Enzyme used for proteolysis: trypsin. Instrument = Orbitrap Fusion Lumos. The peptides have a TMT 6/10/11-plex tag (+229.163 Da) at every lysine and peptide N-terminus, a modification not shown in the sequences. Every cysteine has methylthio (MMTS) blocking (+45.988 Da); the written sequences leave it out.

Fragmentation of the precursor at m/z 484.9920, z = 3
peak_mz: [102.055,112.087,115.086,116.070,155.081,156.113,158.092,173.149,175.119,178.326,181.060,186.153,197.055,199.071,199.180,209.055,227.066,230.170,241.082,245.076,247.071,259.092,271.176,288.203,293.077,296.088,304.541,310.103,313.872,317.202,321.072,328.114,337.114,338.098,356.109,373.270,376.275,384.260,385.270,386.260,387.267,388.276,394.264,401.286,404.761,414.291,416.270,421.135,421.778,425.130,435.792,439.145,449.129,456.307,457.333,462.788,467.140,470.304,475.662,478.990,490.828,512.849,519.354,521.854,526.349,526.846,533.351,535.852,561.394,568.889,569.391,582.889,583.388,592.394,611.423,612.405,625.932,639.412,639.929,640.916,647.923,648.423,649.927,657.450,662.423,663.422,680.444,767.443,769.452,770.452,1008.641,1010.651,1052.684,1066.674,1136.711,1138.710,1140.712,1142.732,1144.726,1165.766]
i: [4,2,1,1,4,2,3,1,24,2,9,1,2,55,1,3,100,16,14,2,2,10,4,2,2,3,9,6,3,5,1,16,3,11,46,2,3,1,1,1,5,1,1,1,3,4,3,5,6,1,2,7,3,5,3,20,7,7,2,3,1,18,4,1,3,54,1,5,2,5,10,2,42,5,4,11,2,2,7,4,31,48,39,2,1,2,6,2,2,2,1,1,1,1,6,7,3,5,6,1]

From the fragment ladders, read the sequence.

For precursor m/z 484.9920 and charge 3+: neutral mass 1451.954 Da.

For the y series, read from the C-terminus and start from water plus a proton (19.018):
y1 175.119: +156.101 = R
y2 288.203: +113.084 = L/I
y3 401.286: +113.083 = L/I
y5 611.423: +210.137 = a gap that fits L/I + P (order open)
y6 680.444: +69.021 = S(-18.01)
Last y -> MH+ (whole peptide): 772.52 = a gap that fits K(+229.16) + W, after taking off the terminal +229.16 (order open)

The b series is read from the N-terminus and starts from a proton (1.007):
b1 317.202: +316.195 = S with the terminal +229.16
b2 416.270: +99.068 = V
b 1052.684: +636.414 = a gap of unknown composition
b 1165.766: +113.082 = L/I
Remaining mass between the last b ion and MH+ - H2O: 269.18 = a gap that fits L/I + R (order open)

Joining the ladders at b 416.270 and y 680.444: 357.25 = K(+229.16)

Reading, N- to C-terminus: SVKS(-18.01){210.137}LLR (unresolved stretches are given as masses). L is written for L/I.

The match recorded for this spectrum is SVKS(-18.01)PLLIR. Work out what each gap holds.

PL weighs 210.137, for the gap of 210.137.
Calculated mass 1451.959 Da; observed 1451.954 Da.

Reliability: very likely
Peak labels:
  175.12 y1
  288.20 y2
  401.29 y3
  611.42 y5
  680.44 y6
  519.35 y7++
  568.89 y8++
  317.20 b1
  416.27 b2
  387.27 b3++
  421.78 b4++
  470.30 b5++
  1052.68 b6
  526.85 b6++
  1165.77 b7
  583.39 b7++
  639.93 b8++
  158.09 y1-NH3
  271.18 y2-NH3
  384.26 y3-NH3
  663.42 y6-NH3
  388.28 a2
  478.99 prec-H2O+++
  112.09 immonium R-NH3
  230.17 whole tag